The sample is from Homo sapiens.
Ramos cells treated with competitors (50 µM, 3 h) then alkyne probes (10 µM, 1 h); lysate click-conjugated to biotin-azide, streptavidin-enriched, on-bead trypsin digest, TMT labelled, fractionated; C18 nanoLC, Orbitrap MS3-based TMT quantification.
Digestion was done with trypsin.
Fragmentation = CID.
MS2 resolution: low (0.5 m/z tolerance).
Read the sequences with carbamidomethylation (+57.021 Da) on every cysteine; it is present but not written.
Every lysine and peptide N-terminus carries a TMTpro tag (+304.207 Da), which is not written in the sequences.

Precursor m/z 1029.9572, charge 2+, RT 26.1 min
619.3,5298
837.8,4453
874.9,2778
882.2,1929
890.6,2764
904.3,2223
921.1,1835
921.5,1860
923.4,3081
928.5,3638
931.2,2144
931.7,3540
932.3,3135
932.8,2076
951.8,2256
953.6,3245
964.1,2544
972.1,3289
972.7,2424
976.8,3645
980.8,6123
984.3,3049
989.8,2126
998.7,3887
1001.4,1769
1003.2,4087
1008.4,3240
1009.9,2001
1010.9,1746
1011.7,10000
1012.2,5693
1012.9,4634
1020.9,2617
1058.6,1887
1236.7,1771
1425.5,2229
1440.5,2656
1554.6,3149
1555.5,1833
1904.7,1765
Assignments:
  619.3 y5
  1425.5 y12
  1554.6 y13 +E
  923.4 b5
  1440.5 b10
  1020.9 precursor-H2O²⁺
Peptide call: TVECEEGSEDDESLR (fairly high)
Calculated monoisotopic mass: 2057.9020 Da; Share of listed intensity explained: 15%; Organism: Homo sapiens; Order not shown by the fragments: T1-V2, C4-E5, E6-D10, D11-R15